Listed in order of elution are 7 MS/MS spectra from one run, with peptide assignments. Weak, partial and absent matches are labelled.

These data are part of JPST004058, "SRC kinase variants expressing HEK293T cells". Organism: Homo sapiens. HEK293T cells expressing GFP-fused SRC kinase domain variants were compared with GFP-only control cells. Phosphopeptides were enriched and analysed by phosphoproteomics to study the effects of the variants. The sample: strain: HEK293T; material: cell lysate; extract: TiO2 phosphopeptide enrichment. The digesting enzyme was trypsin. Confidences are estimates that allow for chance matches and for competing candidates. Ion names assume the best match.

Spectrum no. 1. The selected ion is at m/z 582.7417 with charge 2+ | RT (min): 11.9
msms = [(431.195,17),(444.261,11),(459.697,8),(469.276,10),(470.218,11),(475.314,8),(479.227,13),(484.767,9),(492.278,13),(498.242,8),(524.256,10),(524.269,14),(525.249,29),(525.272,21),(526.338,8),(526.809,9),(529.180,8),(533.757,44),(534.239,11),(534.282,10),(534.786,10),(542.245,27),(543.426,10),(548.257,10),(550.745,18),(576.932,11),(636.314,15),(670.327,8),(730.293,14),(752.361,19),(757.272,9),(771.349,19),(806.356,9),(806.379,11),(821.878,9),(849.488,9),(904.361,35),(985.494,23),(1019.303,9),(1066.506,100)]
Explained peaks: 636.314 (y5) | 904.361 (y7 +ST(ph)) | 529.180 (b4) | 806.379 (y7-H3PO4) | 431.195 (b4-H3PO4) | 533.757 (p-H3PO4++) | 550.745 (p-CH4SO++)
Best match: M(ox)IST(ph)PS(ph)PKK (prob. 70%); else M(ox)IS(ph)TPS(ph)PKK (prob. 20%)
The doubt is over which residue is modified.

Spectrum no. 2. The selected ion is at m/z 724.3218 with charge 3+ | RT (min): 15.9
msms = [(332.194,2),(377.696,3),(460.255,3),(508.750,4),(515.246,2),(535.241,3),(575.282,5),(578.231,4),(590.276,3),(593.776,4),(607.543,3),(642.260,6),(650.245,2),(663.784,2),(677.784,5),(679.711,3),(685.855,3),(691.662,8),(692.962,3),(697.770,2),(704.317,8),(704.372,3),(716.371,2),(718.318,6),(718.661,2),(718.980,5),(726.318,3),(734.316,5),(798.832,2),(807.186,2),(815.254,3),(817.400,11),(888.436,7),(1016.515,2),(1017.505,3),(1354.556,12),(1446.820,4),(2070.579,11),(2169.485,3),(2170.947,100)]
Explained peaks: 332.194 (y3 +NAK) | 460.255 (y4 +Q) | 575.282 (y5 +D) | 704.317 (y6 +E) | 817.400 (y7 +L) | 888.436 (y8 +A) | 1016.515 (y9 +Q) | 508.750 (y9++) | 578.231 (b9++) | 642.260 (b10++ +Q) | 1354.556 (b11 +A) | 677.784 (b11++) | 734.316 (b12++ +L) | 798.832 (b13++ +E) | 691.662 (p-H3PO4+++) | 718.318 (p-H2O+++) | 2170.947 (p)
Best match: KKEENS(ph)TEEQALEDQNAK (prob. 55%); else KKEENST(ph)EEQALEDQNAK (prob. 35%)
The doubt is over which residue is modified.

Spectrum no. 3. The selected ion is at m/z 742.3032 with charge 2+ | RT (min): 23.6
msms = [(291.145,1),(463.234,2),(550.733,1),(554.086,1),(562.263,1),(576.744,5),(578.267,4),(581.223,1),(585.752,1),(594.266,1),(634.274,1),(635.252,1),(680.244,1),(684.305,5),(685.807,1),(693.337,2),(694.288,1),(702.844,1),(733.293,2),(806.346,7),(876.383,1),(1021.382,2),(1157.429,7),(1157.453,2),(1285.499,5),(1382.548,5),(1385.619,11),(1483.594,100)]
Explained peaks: 463.234 (y4) | 578.267 (y5 +D) | 806.346 (y7 +PM) | 1157.429 (y10 +PSS(ph)) | 1285.499 (y11 +Q) | 1382.548 (y12 +P) | 1021.382 (b9) | 594.266 (y11-H3PO4++) | 733.293 (p-H2O++) | 1483.594 (p)
Best match: TPQPSS(ph)PMDQMGK (prob. 85%); else TPQPS(ph)SPMDQMGK (prob. 15%)
The doubt is over which residue is modified.
PTMs: phosphorylation on S6 | Monoisotopic mass: 1482.5884 Da

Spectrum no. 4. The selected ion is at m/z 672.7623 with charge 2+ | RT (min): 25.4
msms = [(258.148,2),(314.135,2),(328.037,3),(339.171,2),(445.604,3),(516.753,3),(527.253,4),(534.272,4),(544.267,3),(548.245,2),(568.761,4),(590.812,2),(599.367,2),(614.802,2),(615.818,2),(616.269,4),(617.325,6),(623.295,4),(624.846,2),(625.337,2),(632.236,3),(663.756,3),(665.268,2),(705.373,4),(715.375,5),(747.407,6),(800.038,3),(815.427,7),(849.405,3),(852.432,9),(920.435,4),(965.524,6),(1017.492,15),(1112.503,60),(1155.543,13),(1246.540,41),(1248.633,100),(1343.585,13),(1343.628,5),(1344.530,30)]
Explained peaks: 617.325 (y5) | 920.435 (y8 +SES) | 1017.492 (y9 +P) | 328.037 (b2 +C(cam)S(ph)) | 258.148 (y2-H2O) | 663.756 (p-H2O++) | 1344.530 (p)
Best match: C(cam)S(ph)PSESPLMEK (prob. 90%)
PTMs: carbamidomethylation on C1 and phosphorylation on S2 | Monoisotopic mass: 1343.5139 Da | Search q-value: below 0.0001

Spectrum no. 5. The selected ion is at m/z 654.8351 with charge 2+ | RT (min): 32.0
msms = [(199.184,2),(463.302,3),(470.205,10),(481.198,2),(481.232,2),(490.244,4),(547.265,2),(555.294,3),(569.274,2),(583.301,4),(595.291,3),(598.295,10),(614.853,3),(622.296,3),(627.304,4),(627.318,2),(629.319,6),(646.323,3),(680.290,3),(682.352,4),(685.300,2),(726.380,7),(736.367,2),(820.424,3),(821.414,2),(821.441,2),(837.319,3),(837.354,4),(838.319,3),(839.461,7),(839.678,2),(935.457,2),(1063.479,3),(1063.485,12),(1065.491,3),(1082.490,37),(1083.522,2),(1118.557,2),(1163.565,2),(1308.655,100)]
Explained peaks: 490.244 (y4) | 627.304 (y5 +H) | 726.380 (y6 +V) | 839.461 (y7 +I) | 1082.490 (y8 +Y(ph)) | 598.295 (y9++ +I) | 470.205 (b3 +IIY(ph)) | 682.352 (b5 +IV) | 1063.485 (b8 +HDE) | 821.441 (y7-H2O) | 199.184 (a2) | 646.323 (p-NH3++) | 1308.655 (p) | 569.274 (IY(ph)IV internal)
Best match: IIY(ph)IVHDEVK (prob. 99%)
PTMs: phosphorylation on Y3 | Monoisotopic mass: 1307.6527 Da | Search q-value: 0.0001

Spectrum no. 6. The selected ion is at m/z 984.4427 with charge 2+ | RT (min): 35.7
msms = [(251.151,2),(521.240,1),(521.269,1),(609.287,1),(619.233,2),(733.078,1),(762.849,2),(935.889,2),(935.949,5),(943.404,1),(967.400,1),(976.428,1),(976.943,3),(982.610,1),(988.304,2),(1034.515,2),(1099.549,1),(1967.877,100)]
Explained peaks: 609.287 (y5) | 251.151 (b2 +LH) | 619.233 (b5 +S(ph)SN) | 943.404 (b8 +PNL) | 521.240 (b5-H3PO4) | 1967.877 (p)
Best match: LHS(ph)SNPNLSTLDFGEEK (prob. 50%); else LHSS(ph)NPNLSTLDFGEEK (prob. 35%)
The doubt is over which residue is modified.

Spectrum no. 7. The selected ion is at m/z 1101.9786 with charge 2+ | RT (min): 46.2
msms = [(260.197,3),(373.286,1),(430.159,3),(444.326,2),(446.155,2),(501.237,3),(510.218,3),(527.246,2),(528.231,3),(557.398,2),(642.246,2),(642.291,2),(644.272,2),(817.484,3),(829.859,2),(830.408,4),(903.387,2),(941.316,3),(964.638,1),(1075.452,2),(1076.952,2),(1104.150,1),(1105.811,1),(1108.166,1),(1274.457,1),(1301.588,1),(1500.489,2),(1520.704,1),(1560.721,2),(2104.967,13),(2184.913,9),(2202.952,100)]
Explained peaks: 260.197 (y2 +LK) | 373.286 (y3 +I) | 444.326 (y4 +A) | 557.398 (y5 +L) | 817.484 (y7 +EM) | 1301.588 (y11) | 829.859 (y14++ +DQN) | 642.291 (y11-H2O++) | 1560.721 (y14-H3PO4) | 830.408 (y15-H3PO4++) | 527.246 (b5-H2O) | 528.231 (b5-NH3) | 2202.952 (p)
Best match: QSETVDQNS(ph)DSDEMLAILK (prob. 45%); else QSETVDQNSDS(ph)DEMLAILK (prob. 45%)
The doubt is over which residue is modified.